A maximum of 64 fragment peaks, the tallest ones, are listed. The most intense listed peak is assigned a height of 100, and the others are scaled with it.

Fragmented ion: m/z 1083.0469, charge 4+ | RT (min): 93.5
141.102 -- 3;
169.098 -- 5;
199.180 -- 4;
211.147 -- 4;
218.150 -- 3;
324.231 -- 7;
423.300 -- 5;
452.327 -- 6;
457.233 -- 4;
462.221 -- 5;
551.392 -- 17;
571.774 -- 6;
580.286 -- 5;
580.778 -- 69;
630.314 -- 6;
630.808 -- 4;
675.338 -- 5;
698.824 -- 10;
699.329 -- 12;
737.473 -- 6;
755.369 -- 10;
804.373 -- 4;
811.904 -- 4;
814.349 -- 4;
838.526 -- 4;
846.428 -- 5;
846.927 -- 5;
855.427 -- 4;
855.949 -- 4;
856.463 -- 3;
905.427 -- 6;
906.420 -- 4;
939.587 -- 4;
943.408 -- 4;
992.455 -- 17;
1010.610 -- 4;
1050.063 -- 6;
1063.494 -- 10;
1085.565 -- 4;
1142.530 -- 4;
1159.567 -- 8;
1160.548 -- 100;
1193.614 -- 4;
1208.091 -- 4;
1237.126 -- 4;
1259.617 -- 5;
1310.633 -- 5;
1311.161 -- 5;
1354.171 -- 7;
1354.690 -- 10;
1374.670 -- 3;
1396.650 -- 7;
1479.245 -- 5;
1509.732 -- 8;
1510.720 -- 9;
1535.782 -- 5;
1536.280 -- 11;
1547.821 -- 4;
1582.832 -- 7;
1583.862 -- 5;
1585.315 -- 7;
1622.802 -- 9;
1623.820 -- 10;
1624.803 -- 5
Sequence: ILDDLSPHDQFDLISFSSEATTWKPLLVPASTENVN[+0.9840]EAK
Match probability: 90%
Not ruled out: ILDDLSPHDQFDLISFSSEATTWKPLLVPASTEN[+0.9840]VNEAK 5%
The fragments leave the site open.
Elemental formula: C194H298N46O66
Monoisotopic mass: 4328.1376 Da
Matched intensity: 79%
Bond coverage: 20 of 38
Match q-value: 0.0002
Protein match: Inter-alpha-trypsin inhibitor heavy chain H4 (ITIH4, Q3T052)
Position in protein: 301-339
Organism: Bos taurus
Observed mass: 4328.158 Da
Labelled peaks for the leading candidate:
ion	m/z
int. PA-CO	141.102
int. PA	169.098
a2	199.180
int. PL	211.147
y2	218.150
int. PLL	324.231
int. PLLV	423.300
int. KPLL	452.327
b4	457.233
y4	462.221
y11-H2O++	571.774
y11++	580.778
y12++	630.314
y6	675.338
b12++	698.824
b12++ M+1	699.329
b13++	755.369
y7	804.373
b14++	811.904
b15-H2O++	846.428
b15-H2O++ M+1	846.927
b15++	855.427
y8	905.427
y9	992.455
y19++	1050.063
y10	1063.494
y20++	1085.565
y11-H2O	1142.530
y11	1160.548
y22++	1193.614
b22-H2O++	1208.091
y23++	1237.126
y12	1259.617
y25++	1354.171
y13-H2O	1354.690
b12	1396.650
b26++	1479.245
b13	1509.732
b27++	1535.782
b27++ M+1	1536.280
y15	1582.832
b28++	1585.315
b14	1622.802

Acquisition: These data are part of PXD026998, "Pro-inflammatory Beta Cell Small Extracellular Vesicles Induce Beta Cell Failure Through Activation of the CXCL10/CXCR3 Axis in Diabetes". Sample: Mus musculus. Recorded for this sample: strain: MIN6; material: small extracellular vesicles from beta cells. For digestion, trypsin was used. Instrument = Orbitrap Fusion Lumos; fragmentation = HCD.